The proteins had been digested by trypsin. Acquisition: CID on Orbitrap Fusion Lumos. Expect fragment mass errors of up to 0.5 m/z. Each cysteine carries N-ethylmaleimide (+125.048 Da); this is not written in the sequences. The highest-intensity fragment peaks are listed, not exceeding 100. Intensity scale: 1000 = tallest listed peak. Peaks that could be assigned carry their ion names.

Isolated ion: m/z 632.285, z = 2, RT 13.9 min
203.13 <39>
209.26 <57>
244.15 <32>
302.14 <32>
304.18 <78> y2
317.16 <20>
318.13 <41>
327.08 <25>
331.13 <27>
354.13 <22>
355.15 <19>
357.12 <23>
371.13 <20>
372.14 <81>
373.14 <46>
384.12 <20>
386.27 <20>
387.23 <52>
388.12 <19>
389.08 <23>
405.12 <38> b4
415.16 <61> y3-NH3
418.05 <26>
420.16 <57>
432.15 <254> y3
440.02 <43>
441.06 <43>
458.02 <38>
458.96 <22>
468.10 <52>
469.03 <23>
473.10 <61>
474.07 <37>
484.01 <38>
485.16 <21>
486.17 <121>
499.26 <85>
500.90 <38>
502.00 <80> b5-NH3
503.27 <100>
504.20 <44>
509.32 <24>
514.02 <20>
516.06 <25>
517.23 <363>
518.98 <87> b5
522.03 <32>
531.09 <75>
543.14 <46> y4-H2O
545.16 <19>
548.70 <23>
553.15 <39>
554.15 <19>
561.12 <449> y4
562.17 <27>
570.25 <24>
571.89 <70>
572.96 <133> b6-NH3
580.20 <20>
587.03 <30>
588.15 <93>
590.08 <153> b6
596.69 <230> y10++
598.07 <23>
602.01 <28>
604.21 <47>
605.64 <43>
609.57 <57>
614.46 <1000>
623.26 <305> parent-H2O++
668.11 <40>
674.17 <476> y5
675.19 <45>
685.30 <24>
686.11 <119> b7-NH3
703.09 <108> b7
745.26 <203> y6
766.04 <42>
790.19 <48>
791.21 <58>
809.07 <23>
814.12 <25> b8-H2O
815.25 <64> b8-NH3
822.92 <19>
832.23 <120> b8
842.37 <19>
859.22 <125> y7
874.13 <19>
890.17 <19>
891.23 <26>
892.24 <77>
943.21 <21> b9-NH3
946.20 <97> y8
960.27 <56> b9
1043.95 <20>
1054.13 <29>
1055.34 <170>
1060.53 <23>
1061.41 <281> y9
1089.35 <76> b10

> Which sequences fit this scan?
AMDSNALEQER (prob. 0.99)

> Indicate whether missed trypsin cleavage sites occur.
Count: 0.

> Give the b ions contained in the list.
b4, b5, b6, b7, b8, b9 and b10.

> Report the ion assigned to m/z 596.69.
At m/z 596.69 the ion is y10++, which denotes the last 10 residues (MDSNALEQER), charge 2+.

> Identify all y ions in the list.
y2, y3, y4, y5, y6, y7, y8, y9 and y10.